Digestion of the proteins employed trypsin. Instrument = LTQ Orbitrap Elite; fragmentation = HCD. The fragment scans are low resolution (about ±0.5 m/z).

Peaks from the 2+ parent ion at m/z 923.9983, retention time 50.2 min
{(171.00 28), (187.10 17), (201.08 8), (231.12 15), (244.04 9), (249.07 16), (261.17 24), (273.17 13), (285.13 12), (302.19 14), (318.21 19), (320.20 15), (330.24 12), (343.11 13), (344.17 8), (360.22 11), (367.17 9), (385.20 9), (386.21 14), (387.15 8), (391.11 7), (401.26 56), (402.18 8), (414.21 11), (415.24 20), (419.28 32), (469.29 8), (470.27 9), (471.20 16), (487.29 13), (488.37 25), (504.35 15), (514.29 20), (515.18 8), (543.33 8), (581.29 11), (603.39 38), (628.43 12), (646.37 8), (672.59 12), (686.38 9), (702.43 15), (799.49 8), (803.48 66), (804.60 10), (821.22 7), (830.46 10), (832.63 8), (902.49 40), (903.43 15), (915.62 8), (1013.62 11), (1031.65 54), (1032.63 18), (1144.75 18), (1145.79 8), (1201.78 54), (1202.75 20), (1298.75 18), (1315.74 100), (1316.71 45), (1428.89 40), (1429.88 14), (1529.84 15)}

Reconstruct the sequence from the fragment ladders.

Charge 2+ and m/z 923.9983 put the neutral mass of the precursor at 1845.982 Da.

The y-ion series, read from the C-terminus, with a start of 19.018 (water plus a proton):
y2 261.17: +242.15 = possibly E + L/I, or K/Q + N
y3 360.22: +99.05 = V
y4 488.37: +128.15 = K/Q
y5 603.39: +115.02 = D
y6 702.43: +99.04 = V
y7 803.48: +101.05 = T
y8 902.49: +99.01 = V
y9 1031.65: +129.16 = E
y10 1144.75: +113.10 = L/I
y11 1201.78: +57.03 = G
y12 1315.74: +113.96 = N
y13 1428.89: +113.15 = L/I
y14 1529.84: +100.95 = T
Intact peptide (MH+) less the final y ion: 317.15 = possibly M + W

b fragments, read from the N-terminus, starting with one proton (1.007):
b? 318.21: +317.20 = possibly M + W
b? 419.28: +101.07 = T
b? 646.37: +227.09 = possibly A + R, or K/Q + V, or L/I + N

That gives [gap 317.20]TLNGLEVTVD(K/Q)V[gap 242.15]; these steps do not settle the rest. L = Leu or Ile.

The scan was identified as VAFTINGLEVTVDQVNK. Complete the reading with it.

317.20: VAF, 317.174 by calculation
242.15: NK, 242.138 by calculation
The whole peptide comes to 1845.984 Da, against 1845.982 measured.

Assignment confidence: very strong, 99%
Peaks accounted for: 1315.74 [y12+], 803.48 [y7+], 401.26 [b4-H2O+], 1201.78 [y11+], 1031.65 [y9+], 1316.71 [y12+ iso1], 1428.89 [y13+], 902.49 [y8+], 603.39 [y5+], 419.28 [b4+], 488.37 [y4+], 261.17 [y2+], 1202.75 [y11+ iso1], 514.29 [b5-H2O+], 318.21 [b3+], 1144.75 [y10+], 1032.63 [y9+ iso1], 1298.75 [y12-NH3+], 702.43 [y6+], 1529.84 [y14+], 504.35 [a5+], 903.43 [y8+ iso1], 1429.88 [y13+ iso1], 628.43 [b6-H2O+], 360.22 [y3+], 1013.62 [y9-H2O+], 804.60 [y7+ iso1], 470.27 [y4-H2O+], 686.38 [b7-NH3+], 799.49 [b8-NH3+], 646.37 [b6+], 402.18 [b4-H2O+ iso1], 515.18 [b5-H2O+ iso1]